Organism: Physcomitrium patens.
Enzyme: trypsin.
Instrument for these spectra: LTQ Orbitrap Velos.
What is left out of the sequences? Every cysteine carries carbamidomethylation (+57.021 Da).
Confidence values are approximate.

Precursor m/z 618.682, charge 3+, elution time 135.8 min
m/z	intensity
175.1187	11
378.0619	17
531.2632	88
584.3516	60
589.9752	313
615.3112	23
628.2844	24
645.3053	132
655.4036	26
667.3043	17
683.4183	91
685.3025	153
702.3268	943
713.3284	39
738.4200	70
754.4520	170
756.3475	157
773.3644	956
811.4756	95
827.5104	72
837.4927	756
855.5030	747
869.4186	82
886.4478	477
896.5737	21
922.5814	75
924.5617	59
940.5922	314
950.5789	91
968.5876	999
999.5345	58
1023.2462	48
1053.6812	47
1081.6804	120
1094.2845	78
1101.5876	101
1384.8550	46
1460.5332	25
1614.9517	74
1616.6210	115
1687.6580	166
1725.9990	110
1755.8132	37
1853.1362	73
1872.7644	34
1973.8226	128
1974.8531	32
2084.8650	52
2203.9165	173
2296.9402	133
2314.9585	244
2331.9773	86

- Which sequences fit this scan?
  VTRLNVATIIAGNGNNAR
ID confidence: 0.99
Close rivals: none

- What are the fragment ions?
  * 968.5876 = b9
* 773.3644 = y8
* 702.3268 = y7
* 837.4927 = b8-H2O
* 855.5030 = b8
* 886.4478 = y9
* 940.5922 = a9
* 754.4520 = b7
* 685.3025 = y7-NH3
* 645.3053 = y6
* 1081.6804 = b10
* 683.4183 = b6
* 950.5789 = b9-H2O
* 531.2632 = y5
* 869.4186 = y9-NH3
* 827.5104 = a8
* 584.3516 = b5
* 999.5345 = y10
* 1053.6812 = a10
* 628.2844 = y6-NH3
* 175.1187 = y1

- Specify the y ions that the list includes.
  y1, y5, y6, y7, y8, y9 and y10.

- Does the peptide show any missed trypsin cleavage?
  1: after R3.